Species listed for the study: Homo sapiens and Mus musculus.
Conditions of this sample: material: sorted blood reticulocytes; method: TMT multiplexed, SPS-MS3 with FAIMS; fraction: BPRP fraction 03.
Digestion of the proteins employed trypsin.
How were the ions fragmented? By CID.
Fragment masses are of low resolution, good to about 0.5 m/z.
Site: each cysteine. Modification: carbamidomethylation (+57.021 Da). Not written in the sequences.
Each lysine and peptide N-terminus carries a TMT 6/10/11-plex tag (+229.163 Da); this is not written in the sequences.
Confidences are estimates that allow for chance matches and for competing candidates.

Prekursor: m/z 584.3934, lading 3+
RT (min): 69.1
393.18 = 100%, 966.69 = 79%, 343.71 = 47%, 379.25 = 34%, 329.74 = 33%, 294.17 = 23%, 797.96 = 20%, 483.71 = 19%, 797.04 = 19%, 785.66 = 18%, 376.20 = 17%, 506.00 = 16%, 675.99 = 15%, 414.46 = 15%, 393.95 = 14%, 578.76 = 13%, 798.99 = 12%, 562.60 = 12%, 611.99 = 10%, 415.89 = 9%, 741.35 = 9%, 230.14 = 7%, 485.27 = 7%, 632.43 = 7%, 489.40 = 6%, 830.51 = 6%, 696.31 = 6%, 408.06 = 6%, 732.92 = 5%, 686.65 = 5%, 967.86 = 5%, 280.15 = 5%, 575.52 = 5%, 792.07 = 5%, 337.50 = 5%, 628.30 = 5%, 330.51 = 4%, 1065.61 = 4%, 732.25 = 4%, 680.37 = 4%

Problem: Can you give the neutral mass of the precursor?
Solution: Result 1750.158 Da; calc: (m/z − 1.00728) × 3.

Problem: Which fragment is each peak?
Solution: 294.17 (b1++), 343.71 (b2++), 393.18 (b3++), 483.71 (y8++), 506.00 (b5++), 562.60 (b6++), 578.76 (prec-H2O+++), 611.99 (b7++), 628.30 (y5+), 675.99 (b8++), 686.65 (b2+), 732.92 (b9++), 741.35 (y6+), 785.66 (b3+), 966.69 (y8+), 967.86 (y8+ 13C), 1065.61 (y9+)

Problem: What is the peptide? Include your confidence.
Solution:
1. KVVPQLVQILR: confident, 99%